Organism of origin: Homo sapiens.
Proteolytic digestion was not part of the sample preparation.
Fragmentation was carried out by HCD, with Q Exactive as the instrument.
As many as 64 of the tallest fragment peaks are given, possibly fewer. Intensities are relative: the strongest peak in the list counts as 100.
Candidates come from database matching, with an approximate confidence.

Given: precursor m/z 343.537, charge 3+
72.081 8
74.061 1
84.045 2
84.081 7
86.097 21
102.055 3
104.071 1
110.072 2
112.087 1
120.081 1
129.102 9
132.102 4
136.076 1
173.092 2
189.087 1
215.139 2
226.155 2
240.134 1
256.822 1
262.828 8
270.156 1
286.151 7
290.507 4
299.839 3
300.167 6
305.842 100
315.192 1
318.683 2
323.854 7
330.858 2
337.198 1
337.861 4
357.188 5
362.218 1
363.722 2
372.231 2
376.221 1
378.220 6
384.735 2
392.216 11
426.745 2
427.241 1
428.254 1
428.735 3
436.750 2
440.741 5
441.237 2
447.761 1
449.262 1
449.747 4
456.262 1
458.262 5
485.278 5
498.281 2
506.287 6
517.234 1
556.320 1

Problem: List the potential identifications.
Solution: REAVRREL 0.99

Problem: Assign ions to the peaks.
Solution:
132.102,y1 +L
372.231,y6^2
436.750,y7^2 +E
286.151,b2 +RE
357.188,b3 +A
456.262,b4 +V
384.735,b6^2 +RR
449.262,b7^2 +E
556.320,y4-NH3
363.722,y6-NH3^2
376.221,b6-NH3^2
440.741,b7-NH3^2
337.861,parent-NH3^3
72.081,imm V
84.045,imm E-H2O
86.097,imm L/I
102.055,imm E
112.087,imm R-NH3

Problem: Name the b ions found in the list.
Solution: b2, b3, b4, b6 and b7.

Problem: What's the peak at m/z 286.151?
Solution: The peak at m/z 286.151 belongs to b2, i.e. the first 2 residues (RE), charge 1+.

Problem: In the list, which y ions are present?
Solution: y1, y6 and y7.